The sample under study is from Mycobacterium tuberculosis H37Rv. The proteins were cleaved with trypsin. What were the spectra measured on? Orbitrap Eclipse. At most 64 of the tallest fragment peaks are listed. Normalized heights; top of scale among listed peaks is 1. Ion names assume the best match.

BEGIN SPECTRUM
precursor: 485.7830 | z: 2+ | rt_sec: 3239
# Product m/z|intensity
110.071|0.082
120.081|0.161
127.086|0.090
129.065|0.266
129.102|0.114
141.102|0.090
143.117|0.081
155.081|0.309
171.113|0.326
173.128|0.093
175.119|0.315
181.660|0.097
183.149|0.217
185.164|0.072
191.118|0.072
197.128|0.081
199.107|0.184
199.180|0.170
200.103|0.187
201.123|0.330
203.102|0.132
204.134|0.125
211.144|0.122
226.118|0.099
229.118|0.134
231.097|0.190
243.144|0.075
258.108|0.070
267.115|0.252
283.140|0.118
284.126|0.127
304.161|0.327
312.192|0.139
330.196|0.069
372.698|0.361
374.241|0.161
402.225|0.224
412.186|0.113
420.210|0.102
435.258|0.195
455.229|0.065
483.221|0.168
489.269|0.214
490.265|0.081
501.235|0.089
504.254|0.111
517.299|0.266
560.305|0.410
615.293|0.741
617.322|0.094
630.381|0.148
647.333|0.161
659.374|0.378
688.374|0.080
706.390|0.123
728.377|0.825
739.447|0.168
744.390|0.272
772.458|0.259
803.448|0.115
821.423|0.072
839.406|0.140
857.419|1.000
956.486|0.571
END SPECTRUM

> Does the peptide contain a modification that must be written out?
Yes (deamidation on N6).

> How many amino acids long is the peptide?
Its length is 10 residues.

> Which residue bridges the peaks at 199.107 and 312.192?
Gap 113.085: leucine or isoleucine (L/I), residue mass 113.084.

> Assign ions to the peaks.
129.102: y1-H2O, 171.113: a2, 199.107: b2, 204.134: y2, 312.192: b3, 374.241: y4, 435.258: y9²⁺, 489.269: y5, 560.305: y6, 659.374: y7, 772.458: y8

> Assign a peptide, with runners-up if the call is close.
TPLVAN(+0.98)GLGK
Chance of being right: 0.99
Competing matches: none in contention

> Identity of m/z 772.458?
m/z 772.458 represents y8, namely the last 8 residues (LVANGLGK), charge 1+.

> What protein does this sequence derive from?
Probable macrolide-transport ATP-binding protein ABC transporter (Rv1473, O53164), residues 334 to 343.

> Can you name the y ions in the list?
y2, y4, y5, y6, y7, y8 and y9.